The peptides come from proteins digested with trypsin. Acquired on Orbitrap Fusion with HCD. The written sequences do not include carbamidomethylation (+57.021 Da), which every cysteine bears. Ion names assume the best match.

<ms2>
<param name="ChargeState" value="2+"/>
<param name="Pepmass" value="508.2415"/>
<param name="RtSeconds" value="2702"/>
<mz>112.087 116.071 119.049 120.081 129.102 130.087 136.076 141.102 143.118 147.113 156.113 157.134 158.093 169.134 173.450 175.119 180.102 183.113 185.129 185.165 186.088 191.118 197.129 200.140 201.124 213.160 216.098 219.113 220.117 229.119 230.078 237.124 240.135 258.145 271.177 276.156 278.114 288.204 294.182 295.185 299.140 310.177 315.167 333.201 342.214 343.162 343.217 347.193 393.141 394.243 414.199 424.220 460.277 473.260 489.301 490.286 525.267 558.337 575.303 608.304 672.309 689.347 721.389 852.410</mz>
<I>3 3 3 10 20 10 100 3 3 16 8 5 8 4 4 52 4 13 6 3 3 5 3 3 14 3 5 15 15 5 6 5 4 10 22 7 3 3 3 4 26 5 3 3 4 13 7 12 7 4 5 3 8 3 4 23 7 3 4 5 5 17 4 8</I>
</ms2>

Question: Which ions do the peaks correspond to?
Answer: 147.11 (y1 +K); 276.16 (y2 +E); 347.19 (y3 +A); 460.28 (y4 +L); 575.30 (y5 +D); 689.35 (y6 +N); 852.41 (y7 +Y); 129.10 (y1-18); 130.09 (y1-17); 258.15 (y2-18); 299.14 (a2); 343.16 (internal NDL); 393.14 (internal YND); 414.20 (internal NDLA); 136.08 (Imm-Y)

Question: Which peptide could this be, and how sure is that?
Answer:
- YYNDLAEK - 99%

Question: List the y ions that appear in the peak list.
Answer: y1, y2, y3, y4, y5, y6 and y7.